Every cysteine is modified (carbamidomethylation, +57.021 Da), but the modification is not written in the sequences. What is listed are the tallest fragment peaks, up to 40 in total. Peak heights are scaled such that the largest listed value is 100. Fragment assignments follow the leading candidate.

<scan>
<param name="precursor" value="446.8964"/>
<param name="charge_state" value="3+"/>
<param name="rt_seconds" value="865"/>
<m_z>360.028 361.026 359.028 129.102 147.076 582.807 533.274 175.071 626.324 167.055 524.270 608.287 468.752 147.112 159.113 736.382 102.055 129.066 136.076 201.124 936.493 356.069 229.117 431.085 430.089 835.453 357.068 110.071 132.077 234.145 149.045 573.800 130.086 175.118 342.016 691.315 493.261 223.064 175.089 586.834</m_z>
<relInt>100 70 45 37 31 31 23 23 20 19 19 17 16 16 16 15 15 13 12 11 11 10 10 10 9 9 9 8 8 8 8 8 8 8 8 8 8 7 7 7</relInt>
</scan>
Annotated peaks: 129.102 = y1-H2O | 147.076 = a2 | 582.807 = y11^2 | 533.274 = y10^2 | 175.071 = b2 | 626.324 = y12^2 | 524.270 = y10-H2O^2 | 608.287 = y6 | 468.752 = y9^2 | 147.112 = y1 | 736.382 = y7 | 102.055 = imm. E | 936.493 = y9 | 835.453 = y8 | 234.145 = y2 | 573.800 = y11-H2O^2 | 130.086 = y1-NH3 | 493.261 = y5
ID: SSVETVKDSATSK
Confidence: secure
Mass error: -0.1 ppm
Source protein: Alanine--tRNA ligase (A0A7M7QGL2)
Protein positions: 780-792
Taxon: Nasonia vitripennis
Observed mass: 1337.667 Da
Stretches of unproven order: S9-T11

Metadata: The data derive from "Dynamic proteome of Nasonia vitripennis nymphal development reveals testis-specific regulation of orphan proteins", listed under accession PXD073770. Derived from Nasonia vitripennis. The enzyme used for digestion was trypsin. These spectra were measured on Q Exactive HF.